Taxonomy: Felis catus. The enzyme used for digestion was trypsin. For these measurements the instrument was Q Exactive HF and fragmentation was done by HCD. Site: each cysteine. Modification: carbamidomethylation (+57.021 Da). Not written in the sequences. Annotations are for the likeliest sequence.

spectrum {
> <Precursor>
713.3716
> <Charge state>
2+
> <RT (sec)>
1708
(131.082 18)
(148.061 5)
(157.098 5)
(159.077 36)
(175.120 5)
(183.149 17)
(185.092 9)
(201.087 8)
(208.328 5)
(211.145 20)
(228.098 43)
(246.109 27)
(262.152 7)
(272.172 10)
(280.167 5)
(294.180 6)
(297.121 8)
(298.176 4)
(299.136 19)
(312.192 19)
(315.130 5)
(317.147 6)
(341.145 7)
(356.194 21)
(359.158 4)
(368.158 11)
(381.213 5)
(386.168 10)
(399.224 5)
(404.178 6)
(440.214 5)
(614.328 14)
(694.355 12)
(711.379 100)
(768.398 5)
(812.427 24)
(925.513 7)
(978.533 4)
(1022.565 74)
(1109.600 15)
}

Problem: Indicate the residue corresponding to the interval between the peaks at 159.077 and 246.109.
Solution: The two peaks differ by 87.032; this matches serine (S), residue mass 87.032.

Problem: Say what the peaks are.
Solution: y7 at 711.379 | y10 at 1022.565 | b3-H2O at 228.098 | b2 at 159.077 | b3 at 246.109 | y7(2+) at 356.194 | int PL at 211.145 | b4-H2O at 299.136 | int PLT at 312.192 | a2 at 131.082 | int PL-CO at 183.149 | y11 at 1109.600 | y6 at 614.328 | y7-NH3 at 694.355 | b5-H2O at 386.168 | y2 at 272.172 | int SP at 185.092 | y9 at 925.513 | int PLT-H2O at 294.180 | b4 at 317.147 | b5 at 404.178 | int PPSSA at 440.214 | int SPL-H2O at 280.167 | int SP-CO at 157.098 | y1 at 175.120 | int SPLT at 399.224 | int SPL at 298.176

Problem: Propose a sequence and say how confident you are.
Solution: SASASPLTPPSSAPR
Confidence: firm, 99%